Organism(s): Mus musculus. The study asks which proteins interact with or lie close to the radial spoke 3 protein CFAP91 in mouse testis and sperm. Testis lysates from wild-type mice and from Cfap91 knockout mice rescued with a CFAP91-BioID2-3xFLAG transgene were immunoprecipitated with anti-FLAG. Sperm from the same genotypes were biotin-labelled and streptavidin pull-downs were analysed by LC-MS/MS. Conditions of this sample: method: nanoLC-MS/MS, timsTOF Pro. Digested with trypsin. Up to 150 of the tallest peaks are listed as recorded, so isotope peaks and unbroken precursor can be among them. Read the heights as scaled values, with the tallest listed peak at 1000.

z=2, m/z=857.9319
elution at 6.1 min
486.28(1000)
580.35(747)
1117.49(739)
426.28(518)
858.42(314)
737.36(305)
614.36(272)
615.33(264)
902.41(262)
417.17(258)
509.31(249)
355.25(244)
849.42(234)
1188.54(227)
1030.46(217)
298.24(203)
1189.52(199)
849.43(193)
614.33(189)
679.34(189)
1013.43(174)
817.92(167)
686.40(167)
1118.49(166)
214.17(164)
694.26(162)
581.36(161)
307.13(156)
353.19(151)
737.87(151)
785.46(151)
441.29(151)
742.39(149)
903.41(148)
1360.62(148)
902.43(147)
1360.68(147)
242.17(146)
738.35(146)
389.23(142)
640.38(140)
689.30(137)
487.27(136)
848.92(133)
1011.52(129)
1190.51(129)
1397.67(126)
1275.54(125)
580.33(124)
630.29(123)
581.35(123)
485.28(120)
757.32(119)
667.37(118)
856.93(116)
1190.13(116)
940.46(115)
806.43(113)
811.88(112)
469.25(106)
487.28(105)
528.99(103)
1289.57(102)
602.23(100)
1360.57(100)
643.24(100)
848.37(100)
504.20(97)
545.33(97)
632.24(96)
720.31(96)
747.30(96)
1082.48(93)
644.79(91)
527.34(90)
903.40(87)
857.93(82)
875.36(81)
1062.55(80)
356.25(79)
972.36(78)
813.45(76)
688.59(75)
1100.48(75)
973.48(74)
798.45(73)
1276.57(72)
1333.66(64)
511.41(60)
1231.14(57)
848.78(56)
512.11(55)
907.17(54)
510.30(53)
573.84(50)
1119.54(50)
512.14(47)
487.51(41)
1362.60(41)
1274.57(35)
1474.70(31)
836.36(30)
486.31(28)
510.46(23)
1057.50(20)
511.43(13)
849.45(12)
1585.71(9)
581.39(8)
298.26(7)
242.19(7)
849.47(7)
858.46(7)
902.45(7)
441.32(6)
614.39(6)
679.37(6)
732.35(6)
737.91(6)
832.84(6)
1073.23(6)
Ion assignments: 614.33: y6, 742.39: y7 +Q, 902.41: y8 +C[Carbamidomethyl], 1030.46: y9 +Q, 1117.49: y10 +S, 1188.54: y11 +A, 1289.57: y12 +T, 1360.62: y13 +A, 737.36: y14++ +L, 813.45: b8, 973.48: b9 +C[Carbamidomethyl], 1397.67: b13, 1013.43: y9-NH3, 1100.48: y10-NH3, 509.31: b5-H2O, 580.35: b6-H2O, 667.37: b7-H2O, 848.92: precursor-H2O++, 849.42: precursor-NH3++, 581.36: b6-H2O 13C, 1118.49: y10 13C
Call: [Carbamidomethyl]-ALLATASQC[Carbamidomethyl]QQPAGNK - 0.65; alternatively something unlisted - 0.35
Measured neutral mass: 1713.849 Da